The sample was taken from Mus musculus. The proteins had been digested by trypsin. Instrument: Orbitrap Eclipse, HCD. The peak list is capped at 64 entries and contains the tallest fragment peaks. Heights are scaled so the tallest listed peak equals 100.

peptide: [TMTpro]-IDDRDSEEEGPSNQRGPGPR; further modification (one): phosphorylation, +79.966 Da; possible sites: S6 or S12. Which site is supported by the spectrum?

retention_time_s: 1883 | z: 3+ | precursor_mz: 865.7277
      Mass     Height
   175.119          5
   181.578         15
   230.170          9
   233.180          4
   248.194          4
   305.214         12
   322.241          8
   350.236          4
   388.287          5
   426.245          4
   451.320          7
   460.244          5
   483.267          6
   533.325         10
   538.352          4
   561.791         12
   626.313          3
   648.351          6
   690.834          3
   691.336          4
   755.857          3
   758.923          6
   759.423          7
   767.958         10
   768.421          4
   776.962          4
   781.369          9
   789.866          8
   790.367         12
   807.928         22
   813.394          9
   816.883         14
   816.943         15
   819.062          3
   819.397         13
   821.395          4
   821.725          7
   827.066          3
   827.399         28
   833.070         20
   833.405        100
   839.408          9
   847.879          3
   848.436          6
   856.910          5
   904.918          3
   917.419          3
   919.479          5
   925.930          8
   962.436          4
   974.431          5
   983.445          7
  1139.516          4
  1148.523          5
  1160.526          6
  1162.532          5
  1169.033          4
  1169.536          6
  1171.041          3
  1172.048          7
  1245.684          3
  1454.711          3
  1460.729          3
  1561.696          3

The ion evidence from y11(2+) at 561.791, y12(2+) at 626.313 and y13(2+) at 690.834 matches a modified S6 and not a modification on S12. The modification resides on S6; written in full, [TMTpro]-IDDRDS[Phospho]EEEGPSNQRGPGPR.

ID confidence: 99%
Assigned peaks:
175.119: y1
426.245: y4
483.267: y5
561.791: y11(2+)
626.313: y12(2+)
690.834: y13(2+)
533.325: b2
648.351: b3
919.479: b5
460.244: b5(2+)
789.866: y15-98(2+)
833.070: precursor-98(3+)
305.214: intact tag
691.336: y13(2+) M+1
790.367: y15-98(2+) M+1